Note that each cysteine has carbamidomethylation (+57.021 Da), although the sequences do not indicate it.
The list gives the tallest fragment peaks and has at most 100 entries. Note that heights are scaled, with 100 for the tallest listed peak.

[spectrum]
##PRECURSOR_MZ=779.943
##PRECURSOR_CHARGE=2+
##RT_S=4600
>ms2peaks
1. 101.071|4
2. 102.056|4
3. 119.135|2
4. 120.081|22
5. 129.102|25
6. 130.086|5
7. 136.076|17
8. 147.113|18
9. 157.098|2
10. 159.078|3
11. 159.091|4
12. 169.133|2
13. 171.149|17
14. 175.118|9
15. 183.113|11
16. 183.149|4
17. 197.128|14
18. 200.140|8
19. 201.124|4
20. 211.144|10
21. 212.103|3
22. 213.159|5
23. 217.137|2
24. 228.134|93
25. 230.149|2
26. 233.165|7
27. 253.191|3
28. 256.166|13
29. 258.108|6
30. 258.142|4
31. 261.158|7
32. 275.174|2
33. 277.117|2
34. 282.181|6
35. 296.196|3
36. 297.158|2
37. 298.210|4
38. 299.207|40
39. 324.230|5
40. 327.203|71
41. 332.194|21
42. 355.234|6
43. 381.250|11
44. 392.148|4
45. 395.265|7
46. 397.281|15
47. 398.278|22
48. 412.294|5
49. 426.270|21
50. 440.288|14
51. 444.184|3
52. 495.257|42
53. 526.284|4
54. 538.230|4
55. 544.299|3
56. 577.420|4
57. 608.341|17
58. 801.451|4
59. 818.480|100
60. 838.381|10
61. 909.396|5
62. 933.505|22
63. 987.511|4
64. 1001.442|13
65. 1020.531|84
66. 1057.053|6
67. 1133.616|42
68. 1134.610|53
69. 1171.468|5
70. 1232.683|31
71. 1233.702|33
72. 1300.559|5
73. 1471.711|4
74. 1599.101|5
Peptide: AGVVVLSDPLLYGQK
Chance of being right: 0.99
Modified residues: none
Elemental formula: C72H119N17O21
Calculated mass: 1557.8766 Da
Bonds covered: 11 of 14
Protein: Cytosol aminopeptidase (S-Lap7, Q500X4)
Residues: 370-384
Residues whose order the peaks leave open: A1-V3, P9-L10
Interpreted peaks:
m/z 818.480: y7
m/z 228.134: b3
m/z 1020.531: y9
m/z 327.203: b4
m/z 1134.610: y10 isotope
m/z 495.257: y4
m/z 1133.616: y10
m/z 299.207: a4
m/z 1232.683: y11
m/z 129.102: y1-H2O
m/z 933.505: y8
m/z 398.278: a5
m/z 332.194: y3
m/z 426.270: b5
m/z 147.113: y1
m/z 608.341: y5
m/z 136.076: immonium Y
m/z 256.166: internal GVV
m/z 183.113: internal LS-H2O
m/z 211.144: internal PL
m/z 200.140: a3
m/z 355.234: internal GVVV
m/z 324.230: internal PLL
m/z 130.086: y1-NH3
m/z 213.159: internal VL
m/z 801.451: y7-NH3
m/z 101.071: a2
m/z 183.149: internal PL-CO
m/z 201.124: internal LS
m/z 258.142: y2-NH3
m/z 275.174: y2
m/z 157.098: internal GV

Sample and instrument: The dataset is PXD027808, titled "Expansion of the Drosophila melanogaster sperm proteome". The material is from Drosophila melanogaster. Conditions of this sample: strain: w1118; material: sperm from seminal vesicles; time: 7 days old; medium: cornmeal medium. Proteins were subjected to digestion with trypsin. Instrument = Q Exactive.